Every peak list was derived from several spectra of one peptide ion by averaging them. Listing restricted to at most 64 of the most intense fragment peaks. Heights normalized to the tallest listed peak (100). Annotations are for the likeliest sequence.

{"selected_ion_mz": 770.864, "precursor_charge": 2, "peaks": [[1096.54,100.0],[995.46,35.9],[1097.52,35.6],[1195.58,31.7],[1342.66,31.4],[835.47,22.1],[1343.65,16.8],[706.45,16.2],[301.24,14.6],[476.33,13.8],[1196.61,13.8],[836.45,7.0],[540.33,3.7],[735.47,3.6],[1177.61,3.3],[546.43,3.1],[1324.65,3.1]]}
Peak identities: 476.33 [y4+] | 995.46 [y8+] | 1096.54 [y9+ +T] | 1195.58 [y10+ +V] | 1342.66 [y11+ +F] | 546.43 [b5+] | 1177.61 [y10-H2O+] | 1324.65 [y11-H2O+] | 706.45 [y6+ or b6+] | 835.47 [y7+ or b7+] | 1097.52 [y9+ 13C] | 1196.61 [y10+ 13C] | 1343.65 [y11+ 13C]
Interpretation: VVFVTC[Carbamidomethyl]EDDDTIK, 99%
Molecular formula: C66H105N15O25S
Monoisotopic mass: 1539.7127 Da
Backbone bonds with an ion: 5 of 12

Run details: This one is from Zea mays. For these spectra the fragmentation method was HCD. MS2 resolution: low (0.5 m/z tolerance).